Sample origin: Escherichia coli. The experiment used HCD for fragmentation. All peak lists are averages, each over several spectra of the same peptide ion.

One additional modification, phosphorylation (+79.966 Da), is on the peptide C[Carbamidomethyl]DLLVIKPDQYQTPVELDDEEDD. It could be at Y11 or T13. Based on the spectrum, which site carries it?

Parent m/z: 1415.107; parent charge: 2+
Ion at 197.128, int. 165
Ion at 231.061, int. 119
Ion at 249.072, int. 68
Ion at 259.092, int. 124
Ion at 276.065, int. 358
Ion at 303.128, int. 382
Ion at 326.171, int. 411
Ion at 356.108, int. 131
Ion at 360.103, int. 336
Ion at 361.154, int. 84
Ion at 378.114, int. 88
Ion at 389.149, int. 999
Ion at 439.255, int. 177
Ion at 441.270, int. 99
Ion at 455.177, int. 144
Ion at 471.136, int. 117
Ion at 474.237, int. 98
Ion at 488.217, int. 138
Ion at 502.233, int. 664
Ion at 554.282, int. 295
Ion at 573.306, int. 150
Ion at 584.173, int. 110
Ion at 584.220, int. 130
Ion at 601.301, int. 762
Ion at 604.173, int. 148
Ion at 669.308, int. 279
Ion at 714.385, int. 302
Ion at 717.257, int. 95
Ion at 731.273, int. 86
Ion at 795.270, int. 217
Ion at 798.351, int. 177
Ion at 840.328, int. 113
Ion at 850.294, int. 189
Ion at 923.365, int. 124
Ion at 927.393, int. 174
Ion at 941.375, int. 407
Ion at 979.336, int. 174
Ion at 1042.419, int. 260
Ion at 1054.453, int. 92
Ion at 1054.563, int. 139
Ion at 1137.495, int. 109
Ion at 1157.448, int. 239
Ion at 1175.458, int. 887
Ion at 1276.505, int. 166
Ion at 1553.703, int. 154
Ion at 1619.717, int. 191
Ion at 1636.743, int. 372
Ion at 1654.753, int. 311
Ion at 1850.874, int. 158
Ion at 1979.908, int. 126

The modification resides on Y11; written in full, C[Carbamidomethyl]DLLVIKPDQY[Phospho]QTPVELDDEEDD. y11 at 1276.505 and b12 at 1553.703 can be matched with the modification on Y11, but not with it on T13.

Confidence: 0.99
Fragment assignments: y2 (249.072), y3 (378.114), y7 (850.294), y8 (979.336), y10 (1175.458), y11 (1276.505), b2 (276.065), b3 (389.149), b4 (502.233), b5 (601.301), b6 (714.385), b9 (1054.563), b12 (1553.703), b13 (1654.753), b15 (1850.874), b16 (1979.908), y2-H2O (231.061), y3-H2O (360.103), y5-H2O (604.173), y10-H2O (1157.448), b13-H2O (1636.743), a3 (361.154), a4 (474.237), a5 (573.306), internal PV (197.128), internal EE (259.092), internal PVE (326.171), internal PVEL (439.255), internal DLLV (441.270), internal PVELD (554.282), internal PDQY[Phospho] (584.173), internal PVELDD (669.308)